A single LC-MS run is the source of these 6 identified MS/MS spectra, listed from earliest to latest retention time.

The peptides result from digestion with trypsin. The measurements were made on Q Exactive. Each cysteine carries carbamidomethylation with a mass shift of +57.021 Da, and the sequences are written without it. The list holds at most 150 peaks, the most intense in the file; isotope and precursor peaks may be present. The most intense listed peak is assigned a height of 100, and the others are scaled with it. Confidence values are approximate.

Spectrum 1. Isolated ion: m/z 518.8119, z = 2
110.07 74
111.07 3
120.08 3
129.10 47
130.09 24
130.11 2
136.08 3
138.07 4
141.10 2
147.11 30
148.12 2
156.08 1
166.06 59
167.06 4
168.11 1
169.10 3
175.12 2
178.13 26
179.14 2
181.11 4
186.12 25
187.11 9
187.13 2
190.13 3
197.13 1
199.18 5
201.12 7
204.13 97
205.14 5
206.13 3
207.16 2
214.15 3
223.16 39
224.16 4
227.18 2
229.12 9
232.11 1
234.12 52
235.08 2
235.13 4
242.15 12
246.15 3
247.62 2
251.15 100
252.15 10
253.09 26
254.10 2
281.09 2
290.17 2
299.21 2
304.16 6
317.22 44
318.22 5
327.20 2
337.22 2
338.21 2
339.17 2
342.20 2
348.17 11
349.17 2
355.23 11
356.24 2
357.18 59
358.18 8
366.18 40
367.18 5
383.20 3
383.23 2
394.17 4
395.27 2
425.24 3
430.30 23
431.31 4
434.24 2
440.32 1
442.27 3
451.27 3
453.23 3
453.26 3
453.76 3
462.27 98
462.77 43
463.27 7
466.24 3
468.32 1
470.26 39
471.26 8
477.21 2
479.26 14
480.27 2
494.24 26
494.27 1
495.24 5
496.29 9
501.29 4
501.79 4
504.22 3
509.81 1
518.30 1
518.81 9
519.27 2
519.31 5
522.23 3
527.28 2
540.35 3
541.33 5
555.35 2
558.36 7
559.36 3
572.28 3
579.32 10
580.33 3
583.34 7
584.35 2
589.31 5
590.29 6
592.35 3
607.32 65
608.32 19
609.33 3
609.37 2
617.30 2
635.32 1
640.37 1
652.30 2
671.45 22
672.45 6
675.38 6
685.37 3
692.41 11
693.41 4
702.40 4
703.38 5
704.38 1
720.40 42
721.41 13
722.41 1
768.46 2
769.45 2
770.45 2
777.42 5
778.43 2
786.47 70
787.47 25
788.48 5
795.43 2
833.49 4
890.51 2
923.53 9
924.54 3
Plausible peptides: {"LHDLQLLGK": "firm, 99%"}
Peak labels:
147.11: y1
204.13: y2
317.22: y3
430.30: y4
558.36: y5
671.45: y6
786.47: y7
923.53: y8
462.27: y8^2
251.15: b2
366.18: b3
479.26: b4
607.32: b5
304.16: b5^2
720.40: b6
833.49: b7
890.51: b8
129.10: y1-H2O
130.09: y1-NH3
186.12: y2-H2O
187.11: y2-NH3
299.21: y3-H2O
541.33: y5-NH3
768.46: y7-H2O
769.45: y7-NH3
453.26: y8-H2O^2
453.76: y8-NH3^2
348.17: b3-H2O
589.31: b5-H2O
590.29: b5-NH3
702.40: b6-H2O
703.38: b6-NH3
223.16: a2
451.27: a4
579.32: a5
692.41: a6
509.81: precursor-H2O^2
518.81: precursor^2
199.18: int. LL-CO
201.12: int. DL-CO
214.15: int. LQ-CO
227.18: int. LL
229.12: int. DL
242.15: int. LQ
253.09: int. HD
355.23: int. LQL
357.18: int. DLQ
468.32: int. LQLL
470.26: int. DLQL
494.24: int. HDLQ
110.07: imm. H
111.07: imm. H+i
130.11: y1-H2O+i
148.12: y1+i
187.13: y2-H2O+i
205.14: y2+i
224.16: a2+i
252.15: b2+i
254.10: int. HD+i
318.22: y3+i
349.17: b3-H2O+i
356.24: int. LQL+i
358.18: int. DLQ+i
367.18: b3+i
431.31: y4+i
462.77: y8^2+i
463.27: y8^2+2i
471.26: int. DLQL+i
480.27: b4+i
495.24: int. HDLQ+i
519.31: precursor^2+i
559.36: y5+i
580.33: a5+i
608.32: b5+i
609.33: b5+2i
672.45: y6+i
693.41: a6+i
704.38: b6-NH3+i
721.41: b6+i
722.41: b6+2i
770.45: y7-NH3+i
787.47: y7+i
788.48: y7+2i
924.54: y8+i

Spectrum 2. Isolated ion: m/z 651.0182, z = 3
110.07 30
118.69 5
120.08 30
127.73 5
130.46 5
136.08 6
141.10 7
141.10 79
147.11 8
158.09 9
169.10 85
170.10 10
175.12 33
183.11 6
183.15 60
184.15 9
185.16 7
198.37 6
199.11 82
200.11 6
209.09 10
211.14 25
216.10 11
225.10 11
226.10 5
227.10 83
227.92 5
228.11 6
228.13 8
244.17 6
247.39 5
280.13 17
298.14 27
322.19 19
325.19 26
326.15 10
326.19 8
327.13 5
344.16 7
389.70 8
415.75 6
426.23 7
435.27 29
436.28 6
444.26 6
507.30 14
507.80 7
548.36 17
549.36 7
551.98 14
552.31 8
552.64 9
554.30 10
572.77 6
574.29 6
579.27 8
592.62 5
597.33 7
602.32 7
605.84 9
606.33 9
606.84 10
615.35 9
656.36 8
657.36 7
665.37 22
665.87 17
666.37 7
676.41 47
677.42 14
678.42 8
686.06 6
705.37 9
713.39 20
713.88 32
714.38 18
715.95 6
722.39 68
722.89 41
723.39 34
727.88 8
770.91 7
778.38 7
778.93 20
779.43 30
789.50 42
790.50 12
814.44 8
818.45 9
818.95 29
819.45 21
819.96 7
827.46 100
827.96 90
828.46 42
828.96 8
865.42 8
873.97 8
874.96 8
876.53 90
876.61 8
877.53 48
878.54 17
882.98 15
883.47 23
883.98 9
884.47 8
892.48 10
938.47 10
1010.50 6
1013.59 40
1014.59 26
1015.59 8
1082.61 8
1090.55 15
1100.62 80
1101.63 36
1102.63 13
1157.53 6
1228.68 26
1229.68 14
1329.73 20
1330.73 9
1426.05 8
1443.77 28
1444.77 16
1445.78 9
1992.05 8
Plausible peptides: {"APEPINTQSHSIQILFR": "firm, 99%"}
Peak labels:
175.12: y1
322.19: y2
435.27: y3
548.36: y4
676.41: y5
789.50: y6
876.53: y7
1013.59: y8
507.30: y8^2
1100.62: y9
1228.68: y10
1329.73: y11
665.37: y11^2
1443.77: y12
722.39: y12^2
778.93: y13^2
827.46: y14^2
551.98: y14^3
169.10: b2
298.14: b3
158.09: y1-NH3
1082.61: y9-H2O
605.84: y10-H2O^2
606.33: y10-NH3^2
656.36: y11-H2O^2
713.39: y12-H2O^2
713.88: y12-NH3^2
818.45: y14-H2O^2
818.95: y14-NH3^2
882.98: y15-H2O^2
883.47: y15-NH3^2
280.13: b3-H2O
572.77: b11-H2O^2
141.10: a2
183.15: int. PI-CO
199.11: int. PE-CO
209.09: int. PE-H2O
211.14: int. PI
216.10: int. NT
225.10: int. SH
227.10: int. PE
228.13: int. IN
325.19: int. PIN
326.15: int. NTQ-H2O
344.16: int. NTQ
426.23: int. PINT
554.30: int. PINTQ
110.07: imm. H
120.08: imm. F
170.10: b2+i
184.15: int. PI-CO+i
200.11: int. PE-CO+i
228.11: int. PE+i
326.19: int. PIN+i
436.28: y3+i
507.80: y8^2+i
549.36: y4+i
552.31: y14^3+i
552.64: y14^3+2i
606.84: y10-NH3^2+i
665.87: y11^2+i
666.37: y11^2+2i
677.42: y5+i
678.42: y5+2i
714.38: y12-NH3^2+i
722.89: y12^2+i
723.39: y12^2+2i
779.43: y13^2+i
790.50: y6+i
819.45: y14-NH3^2+i
819.96: y14-NH3^2+2i
827.96: y14^2+i
828.46: y14^2+2i
828.96: y14^2+3i
877.53: y7+i
878.54: y7+2i
883.98: y15-NH3^2+i
1014.59: y8+i
1015.59: y8+2i
1101.63: y9+i
1102.63: y9+2i
1229.68: y10+i
1330.73: y11+i
1444.77: y12+i
1445.78: y12+2i

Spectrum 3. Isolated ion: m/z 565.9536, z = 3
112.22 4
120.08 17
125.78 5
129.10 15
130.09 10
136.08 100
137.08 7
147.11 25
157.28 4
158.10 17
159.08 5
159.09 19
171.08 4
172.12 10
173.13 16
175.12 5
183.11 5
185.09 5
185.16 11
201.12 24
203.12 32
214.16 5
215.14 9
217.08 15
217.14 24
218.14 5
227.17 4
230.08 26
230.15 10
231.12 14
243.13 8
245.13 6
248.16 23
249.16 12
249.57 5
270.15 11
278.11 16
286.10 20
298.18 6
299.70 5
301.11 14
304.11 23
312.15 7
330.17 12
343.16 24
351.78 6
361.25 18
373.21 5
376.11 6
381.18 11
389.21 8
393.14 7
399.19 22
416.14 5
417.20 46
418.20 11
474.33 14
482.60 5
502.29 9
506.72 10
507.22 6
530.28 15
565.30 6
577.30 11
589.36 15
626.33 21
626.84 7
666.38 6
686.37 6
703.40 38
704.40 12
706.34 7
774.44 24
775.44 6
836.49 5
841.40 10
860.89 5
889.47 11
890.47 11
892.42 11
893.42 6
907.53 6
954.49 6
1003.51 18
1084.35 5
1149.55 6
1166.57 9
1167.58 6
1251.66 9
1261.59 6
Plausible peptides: {"ISSEIYNDANDLLTK": "firm, 99%"}
Peak labels:
147.11: y1
248.16: y2
361.25: y3
474.33: y4
589.36: y5
703.40: y6
774.44: y7
889.47: y8
1003.51: y9
1166.57: y10
201.12: b2
417.20: b4
530.28: b5
129.10: y1-H2O
130.09: y1-NH3
230.15: y2-H2O
686.37: y6-NH3
1149.55: y10-NH3
183.11: b2-H2O
270.15: b3-H2O
399.19: b4-H2O
173.13: a2
389.21: a4
502.29: a5
215.14: int. LT
217.08: int. SE
227.17: int. LL
230.08: int. ND
243.13: int. EI
278.11: int. YN
286.10: int. SSE-H2O
301.11: int. NDA
304.11: int. SSE
312.15: int. SEI-H2O
330.17: int. SEI
343.16: int. NDL
393.14: int. YND
416.14: int. DAND
136.08: imm. Y
137.08: imm. Y+i
418.20: b4+i
704.40: y6+i
775.44: y7+i
890.47: y8+i

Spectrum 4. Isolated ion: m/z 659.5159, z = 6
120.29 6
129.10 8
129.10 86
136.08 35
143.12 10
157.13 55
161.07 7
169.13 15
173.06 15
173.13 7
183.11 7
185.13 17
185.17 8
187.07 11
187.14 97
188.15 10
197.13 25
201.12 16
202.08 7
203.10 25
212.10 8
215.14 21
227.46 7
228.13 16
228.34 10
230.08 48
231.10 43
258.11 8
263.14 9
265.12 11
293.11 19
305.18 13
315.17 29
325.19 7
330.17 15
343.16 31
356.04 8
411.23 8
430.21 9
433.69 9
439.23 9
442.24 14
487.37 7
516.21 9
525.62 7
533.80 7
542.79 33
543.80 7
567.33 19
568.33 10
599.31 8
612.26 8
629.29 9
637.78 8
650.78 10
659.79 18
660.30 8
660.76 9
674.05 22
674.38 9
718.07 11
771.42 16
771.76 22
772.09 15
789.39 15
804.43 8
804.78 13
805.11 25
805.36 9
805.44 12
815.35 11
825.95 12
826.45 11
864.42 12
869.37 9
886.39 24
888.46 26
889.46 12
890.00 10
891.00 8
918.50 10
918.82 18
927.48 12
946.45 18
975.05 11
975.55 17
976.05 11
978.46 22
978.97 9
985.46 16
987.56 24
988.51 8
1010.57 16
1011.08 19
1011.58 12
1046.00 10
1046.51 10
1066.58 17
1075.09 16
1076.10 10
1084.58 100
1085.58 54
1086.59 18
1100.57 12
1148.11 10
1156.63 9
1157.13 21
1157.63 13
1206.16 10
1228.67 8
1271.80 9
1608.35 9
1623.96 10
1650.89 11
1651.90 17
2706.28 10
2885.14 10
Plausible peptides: {"AISNNEADAVTLDGGLVYEAGLKPNNLKPVVAEFHGTK": "good, 90%"}
Peak labels:
305.18: y3
442.24: y4
789.39: y7
888.46: y8
1084.58: y10
542.79: y10^2
1650.89: y15
825.95: y15^2
890.00: y16^2
975.05: y18^2
1010.57: y19^2
674.05: y19^3
1075.09: y20^2
1156.63: y21^2
771.42: y21^3
1206.16: y22^2
804.43: y22^3
918.50: y26^3
185.13: b2
629.29: b6
815.35: b8
886.39: b9
985.46: b10
129.10: y1-H2O
1066.58: y10-H2O
1148.11: y21-NH3^2
612.26: b6-NH3
869.37: b9-NH3
157.13: a2
228.13: int. GGL
230.08: int. DGG
258.11: int. ADA
315.17: int. ISN
330.17: int. TLD
343.16: int. LDGG
439.23: int. PNNL
567.33: int. PNNLK
136.08: imm. Y
568.33: int. PNNLK+i
674.38: y19^3+i
771.76: y21^3+i
772.09: y21^3+2i
826.45: y15^2+i
889.46: y8+i
918.82: y26^3+i
975.55: y18^2+i
976.05: y18^2+2i
1011.08: y19^2+i
1011.58: y19^2+2i
1085.58: y10+i
1086.59: y10+2i
1157.13: y21^2+i
1157.63: y21^2+2i
1651.90: y15+i

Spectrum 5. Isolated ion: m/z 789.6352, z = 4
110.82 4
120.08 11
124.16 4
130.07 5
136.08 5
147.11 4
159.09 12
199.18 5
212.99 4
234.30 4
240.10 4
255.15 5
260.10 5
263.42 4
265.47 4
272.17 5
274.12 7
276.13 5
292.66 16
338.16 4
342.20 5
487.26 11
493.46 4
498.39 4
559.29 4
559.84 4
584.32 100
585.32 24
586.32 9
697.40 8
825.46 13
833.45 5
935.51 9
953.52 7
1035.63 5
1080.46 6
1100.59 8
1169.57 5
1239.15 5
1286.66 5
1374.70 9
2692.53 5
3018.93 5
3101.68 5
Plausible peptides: {"VSITCSGSSSNVGLGNYVSWFQQIPGSAPR": "good, 90%"}
Peak labels:
272.17: y2
487.26: y5
584.32: y6
292.66: y6^2
697.40: y7
825.46: y8
953.52: y9
1100.59: y10
1286.66: y11
1080.46: b11
255.15: y2-NH3
935.51: y9-H2O
274.12: int. SW
276.13: int. FQ
120.08: imm. F
136.08: imm. Y
159.09: imm. W
585.32: y6+i
586.32: y6+2i

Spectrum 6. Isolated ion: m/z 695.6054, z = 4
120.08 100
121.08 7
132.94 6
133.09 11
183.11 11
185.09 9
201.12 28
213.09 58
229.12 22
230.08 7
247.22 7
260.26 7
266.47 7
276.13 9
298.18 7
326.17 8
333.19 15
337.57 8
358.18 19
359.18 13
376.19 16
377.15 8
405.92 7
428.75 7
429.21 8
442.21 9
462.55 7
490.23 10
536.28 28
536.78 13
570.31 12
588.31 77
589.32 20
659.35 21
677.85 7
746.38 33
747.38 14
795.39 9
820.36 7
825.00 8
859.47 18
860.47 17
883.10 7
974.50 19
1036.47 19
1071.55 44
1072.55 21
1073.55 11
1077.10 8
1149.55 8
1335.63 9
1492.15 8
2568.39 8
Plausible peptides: {"EVFAPSSIFQDNFLIPDISAPGTWK": "good, 90%"}
Peak labels:
333.19: y2
588.31: y5
659.35: y6
746.38: y7
859.47: y8
974.50: y9
1071.55: y10
536.28: y10^2
229.12: b2
376.19: b3
1335.63: b12
570.31: y5-H2O
358.18: b3-H2O
429.21: b4-H2O
201.12: a2
185.09: int. PS
213.09: int. PD
230.08: int. DN
276.13: int. FQ
326.17: int. IPD
377.15: int. DNF
442.21: int. PGTW
490.23: int. DNFL
120.08: imm. F
121.08: imm. F+i
536.78: y10^2+i
589.32: y5+i
747.38: y7+i
860.47: y8+i
1072.55: y10+i
1073.55: y10+2i